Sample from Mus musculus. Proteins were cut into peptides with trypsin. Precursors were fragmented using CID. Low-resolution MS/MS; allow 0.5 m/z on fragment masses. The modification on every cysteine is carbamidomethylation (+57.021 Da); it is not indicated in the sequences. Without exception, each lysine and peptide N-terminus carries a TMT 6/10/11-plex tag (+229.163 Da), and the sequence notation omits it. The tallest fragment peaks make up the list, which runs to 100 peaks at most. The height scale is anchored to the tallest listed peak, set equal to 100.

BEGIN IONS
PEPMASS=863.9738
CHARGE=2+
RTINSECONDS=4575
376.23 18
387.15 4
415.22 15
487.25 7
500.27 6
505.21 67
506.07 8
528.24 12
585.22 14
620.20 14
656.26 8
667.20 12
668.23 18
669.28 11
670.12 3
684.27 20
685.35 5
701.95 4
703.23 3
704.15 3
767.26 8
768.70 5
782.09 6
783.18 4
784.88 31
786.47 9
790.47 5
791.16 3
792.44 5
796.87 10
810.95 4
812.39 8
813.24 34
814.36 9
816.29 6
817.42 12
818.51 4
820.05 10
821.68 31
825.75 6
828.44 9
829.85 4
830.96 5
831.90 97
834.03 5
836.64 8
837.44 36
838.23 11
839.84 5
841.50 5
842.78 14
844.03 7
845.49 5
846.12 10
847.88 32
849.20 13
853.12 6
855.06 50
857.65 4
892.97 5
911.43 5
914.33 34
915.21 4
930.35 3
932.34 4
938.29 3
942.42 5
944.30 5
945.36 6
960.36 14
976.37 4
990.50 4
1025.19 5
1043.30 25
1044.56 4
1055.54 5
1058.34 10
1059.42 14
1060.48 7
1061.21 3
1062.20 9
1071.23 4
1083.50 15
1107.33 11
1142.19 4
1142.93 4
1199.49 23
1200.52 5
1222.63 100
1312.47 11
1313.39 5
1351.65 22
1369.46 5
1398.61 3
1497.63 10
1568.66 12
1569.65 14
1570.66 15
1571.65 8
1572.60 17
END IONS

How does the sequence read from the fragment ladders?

Converting the precursor at m/z 863.9738 (2+) to neutral mass gives 1725.933 Da.

Reading from the C-terminal end, the y series starts at water plus a proton (19.018):
y1 376.23: +357.21 = K(+229.16)
y2 505.21: +128.98 = E
y3 620.20: +114.99 = D
y4 767.26: +147.06 = F
y5 914.33: +147.07 = F
y6 1043.30: +128.97 = E
y ion 1199.49: +156.19 = maybe R, or G + V; order not shown
y ion 1312.47: +112.98 = L/I
Step from the final y ion to the whole peptide (MH+): 414.47 = maybe A + N, or G + Q, after taking off the terminal +229.16; order not shown

b fragments, read from the N-terminus, starting with one proton (1.007):
b2 415.22: +414.21 = maybe A + N, or G + Q, after taking off the terminal +229.16; order not shown
b3 528.24: +113.02 = L/I
b4 585.22: +56.98 = G
b5 684.27: +99.05 = V
b6 813.24: +128.97 = E
b7 960.36: +147.12 = F
b8 1107.33: +146.97 = F
b9 1222.63: +115.30 = D
b10 1351.65: +129.02 = E
Final b -> MH+ less water: 357.28 = K(+229.16)

Putting the steps together: [gap 414.21]LGVEFFDEK. This is not a full sequence. I and L are not distinguished.

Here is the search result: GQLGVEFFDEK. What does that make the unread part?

(tmt)-GQ weighs 414.243, for the gap of 414.21.
Whole peptide: calculated 1725.934 Da, measured 1725.933.

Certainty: 99%
Assignments:
mz,ion
1222.63,b9
505.21,y2
855.06,p-H2O++
914.33,y5
813.24,b6
1043.30,y6
1199.49,y8
1351.65,b10
684.27,b5
376.23,y1
415.22,b2
960.36,b7
620.20,y3
585.22,b4
667.20,b5-NH3
528.24,b3
1312.47,y9
1107.33,b8
814.36,b6 M+1
767.26,y4
506.07,y2 M+1
656.26,a5
487.25,y2-H2O
500.27,a3
1200.52,y8 M+1
942.42,b7-H2O
685.35,b5 M+1
1313.39,y9 M+1
387.15,a2
915.21,y5 M+1